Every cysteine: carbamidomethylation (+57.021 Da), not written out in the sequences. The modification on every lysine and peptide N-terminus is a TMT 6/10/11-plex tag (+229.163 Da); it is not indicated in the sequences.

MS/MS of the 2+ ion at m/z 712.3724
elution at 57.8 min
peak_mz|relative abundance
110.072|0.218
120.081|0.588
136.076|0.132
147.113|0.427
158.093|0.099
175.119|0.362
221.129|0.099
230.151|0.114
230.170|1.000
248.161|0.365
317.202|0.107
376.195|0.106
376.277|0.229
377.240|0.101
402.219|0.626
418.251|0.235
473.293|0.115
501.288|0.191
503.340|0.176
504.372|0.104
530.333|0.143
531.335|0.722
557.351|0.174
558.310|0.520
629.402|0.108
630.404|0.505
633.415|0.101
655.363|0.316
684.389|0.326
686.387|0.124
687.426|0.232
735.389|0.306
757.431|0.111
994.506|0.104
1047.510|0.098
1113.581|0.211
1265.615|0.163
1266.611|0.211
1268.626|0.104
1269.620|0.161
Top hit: FTAGEIAENSR (fairly confident)
Chemical formula: C58[13C]4H99N16[15N]O21
Intensity explained: 26%
Precursor neutral mass: 1422.730 Da
Order not shown by the fragments: T2-E5, I6-E8, N9-S10
What each peak is:
mz,ion
120.081,imm. F
158.093,y1-NH3
175.119,y1
230.170,cleaved tag
376.195,y3
377.240,b1
735.389,b5
1047.510,y10

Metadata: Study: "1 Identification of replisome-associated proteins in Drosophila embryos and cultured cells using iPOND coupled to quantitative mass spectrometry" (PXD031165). Organism(s): Drosophila melanogaster. Recorded for this sample: extract: iPOND streptavidin pull-down of EdU-labelled nascent chromatin; multiplexed conditions: EdU pulse and thymidine chase replicates. The sample was digested using trypsin. Dissociation method: HCD.